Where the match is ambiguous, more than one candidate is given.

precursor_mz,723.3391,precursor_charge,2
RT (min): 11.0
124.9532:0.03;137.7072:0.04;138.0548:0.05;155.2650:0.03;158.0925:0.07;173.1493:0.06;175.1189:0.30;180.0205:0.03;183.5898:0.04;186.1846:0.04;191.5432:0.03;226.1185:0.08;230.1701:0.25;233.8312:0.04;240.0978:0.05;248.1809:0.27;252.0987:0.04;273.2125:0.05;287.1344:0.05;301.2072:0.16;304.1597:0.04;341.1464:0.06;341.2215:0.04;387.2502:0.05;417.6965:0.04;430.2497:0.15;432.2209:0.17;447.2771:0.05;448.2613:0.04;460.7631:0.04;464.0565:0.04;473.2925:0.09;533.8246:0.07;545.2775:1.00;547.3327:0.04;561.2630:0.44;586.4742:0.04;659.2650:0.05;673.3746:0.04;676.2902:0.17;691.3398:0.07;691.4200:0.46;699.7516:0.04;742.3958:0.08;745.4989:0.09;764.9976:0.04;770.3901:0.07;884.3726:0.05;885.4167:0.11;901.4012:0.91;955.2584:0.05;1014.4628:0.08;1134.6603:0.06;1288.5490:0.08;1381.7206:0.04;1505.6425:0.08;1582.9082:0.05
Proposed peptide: [+229.1629]-AEDPQDEQER - very high
Mods: a TMT 6/10/11-plex tag on the N-terminus
Monoisotopic mass: 1444.6633 Da
Precursor mass error: +0.2 ppm
Intensity explained: 64%
Backbone bonds with an ion: 8 of 9
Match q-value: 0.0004
Precursor neutral mass: 1444.664 Da
What each peak is: y1-17 158.09 | y1 175.12 | int PQ 226.12 | intact tag 230.17 | a1 273.21 | y2-17 287.13 | b1 301.21 | y2 304.16 | int DPQ 341.15 | b2 430.25 | y3 432.22 | b3 545.28 | y4 561.26 | y5-17 659.27 | y5 676.29 | a5 742.40 | b5 770.39 | y7-17 884.37 | b6 885.42 | y7 901.40 | b7 1014.46

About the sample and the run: Taxon: Rattus norvegicus. Experimental condition: material: whole brain. Protease used: trypsin. Mass spectrometer: Orbitrap Fusion. Fragmentation method: HCD.